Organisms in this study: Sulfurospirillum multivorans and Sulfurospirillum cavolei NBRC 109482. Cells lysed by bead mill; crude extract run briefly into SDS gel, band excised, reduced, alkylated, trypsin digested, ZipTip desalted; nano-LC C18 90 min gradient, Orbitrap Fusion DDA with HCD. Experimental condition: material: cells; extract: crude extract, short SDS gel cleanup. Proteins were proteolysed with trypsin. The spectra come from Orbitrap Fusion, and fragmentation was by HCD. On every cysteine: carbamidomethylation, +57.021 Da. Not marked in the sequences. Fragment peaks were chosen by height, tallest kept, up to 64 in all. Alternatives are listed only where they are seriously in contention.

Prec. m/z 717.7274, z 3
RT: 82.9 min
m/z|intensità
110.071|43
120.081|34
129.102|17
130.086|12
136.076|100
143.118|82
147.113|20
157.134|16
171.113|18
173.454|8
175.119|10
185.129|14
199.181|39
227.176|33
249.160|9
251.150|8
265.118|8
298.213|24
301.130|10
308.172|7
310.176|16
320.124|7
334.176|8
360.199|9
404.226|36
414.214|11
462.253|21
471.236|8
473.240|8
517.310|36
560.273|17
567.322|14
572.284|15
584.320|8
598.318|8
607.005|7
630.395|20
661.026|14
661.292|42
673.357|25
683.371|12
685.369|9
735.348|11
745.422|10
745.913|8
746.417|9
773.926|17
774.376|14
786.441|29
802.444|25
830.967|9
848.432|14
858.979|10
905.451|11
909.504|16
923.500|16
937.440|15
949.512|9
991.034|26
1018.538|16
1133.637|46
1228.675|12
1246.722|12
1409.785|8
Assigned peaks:
147.113	y1 +K
310.176	y2 +Y
473.240	y3 +Y
560.273	y4 +S
673.357	y5 +L
786.441	y6 +L
923.500	y7 +H
462.253	y7²⁺
1133.637	y9 +PL
567.322	y9²⁺
1246.722	y10 +I
1409.785	y11 +Y
773.926	y12²⁺ +H
858.979	y14²⁺ +GL
909.504	y15²⁺ +T
991.034	y16²⁺ +Y
661.026	y16³⁺
171.113	b2 +GI
334.176	b3 +Y
905.451	b8
1018.538	b9 +I
1228.675	b11 +PL
683.371	b12²⁺ +H
129.102	y1-H2O
130.086	y1-NH3
830.967	b15-H2O²⁺
143.118	a2
199.181	internal LL-CO
227.176	internal LL
251.150	internal LH
265.118	internal YT
301.130	internal HY
308.172	internal GLH
414.214	internal LHY
471.236	internal GLHY
110.071	immonium H
136.076	immonium Y
Rank 1: GIYTGLHYIPLHLLSYYK - 99%
Formula: C106H155N23O25
Calculated mass: 2150.1564 Da
Precursor error: +1.8 ppm
Matched intensity: 65%
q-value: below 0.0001
Source protein: 3-amino-5-hydroxybenzoic acid synthase family protein (SMUL_1930, A0AA86E021)
Protein positions: 311-328